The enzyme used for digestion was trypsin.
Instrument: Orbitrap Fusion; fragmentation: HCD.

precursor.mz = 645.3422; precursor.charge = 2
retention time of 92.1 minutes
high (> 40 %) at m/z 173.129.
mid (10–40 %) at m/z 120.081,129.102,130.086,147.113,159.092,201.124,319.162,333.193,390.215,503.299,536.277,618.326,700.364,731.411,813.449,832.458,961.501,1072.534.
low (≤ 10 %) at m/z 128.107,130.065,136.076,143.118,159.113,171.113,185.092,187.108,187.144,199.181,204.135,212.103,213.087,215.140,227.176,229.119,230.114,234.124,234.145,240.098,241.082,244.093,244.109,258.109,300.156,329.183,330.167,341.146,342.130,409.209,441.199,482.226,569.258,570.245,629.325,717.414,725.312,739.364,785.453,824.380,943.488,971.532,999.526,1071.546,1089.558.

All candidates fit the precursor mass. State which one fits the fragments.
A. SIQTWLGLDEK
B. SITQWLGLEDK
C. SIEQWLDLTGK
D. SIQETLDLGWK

Choose D, SIQETLDLGWK. Counting the matched b and y ions gives 5 for A, 3 for B, 6 for C and 11 for D.

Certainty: 99%
Identified fragments:
173.129  a2
503.299  y4
159.092  immonium W
390.215  y3
618.326  y5
147.113  y1
832.458  y7
201.124  b2
536.277  y9-H2O++
961.501  y8
129.102  y1-H2O
333.193  y2
731.411  y6
130.086  y1-NH3
1072.534  y9-NH3
258.109  QE internal
1089.558  y9
143.118  LG-CO internal
330.167  TLD internal
329.183  b3
240.098  QE-H2O internal
943.488  y8-H2O
230.114  QE-CO internal
244.109  GW internal
171.113  LG internal
229.119  LD internal
1071.546  y9-H2O
441.199  b4-NH3
Likely interfering peptide: LTREEAIWLVNEYDGK [z=3] - y2 204.135, b2 215.140, y3 319.162, y4 482.226, b5 629.325, b6 700.364, y6 725.312, b7 813.449, y7 824.380, b8 999.526